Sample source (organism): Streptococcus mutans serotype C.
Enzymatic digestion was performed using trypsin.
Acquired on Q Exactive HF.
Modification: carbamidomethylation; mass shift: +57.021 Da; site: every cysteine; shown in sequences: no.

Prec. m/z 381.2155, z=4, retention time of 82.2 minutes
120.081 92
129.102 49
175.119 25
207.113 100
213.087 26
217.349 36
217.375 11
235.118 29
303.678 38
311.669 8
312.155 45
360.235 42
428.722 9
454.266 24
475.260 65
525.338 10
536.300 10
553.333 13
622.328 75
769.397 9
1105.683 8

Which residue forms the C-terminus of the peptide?
Arginine, symbol R.

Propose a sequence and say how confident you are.
* KLPDVLSFFN[Deamidated]GKR - 0.99

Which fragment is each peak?
- imm F, 120.081
- y1, 175.119
- internal PD, 213.087
- y5^2, 311.669
- internal PDV, 312.155
- y3, 360.235
- y7^2, 428.722
- b4, 454.266
- y4, 475.260
- a5, 525.338
- b5, 553.333
- y5, 622.328
- y6, 769.397

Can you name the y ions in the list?
y1, y3, y4, y5, y6 and y7.

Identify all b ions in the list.
b4 and b5.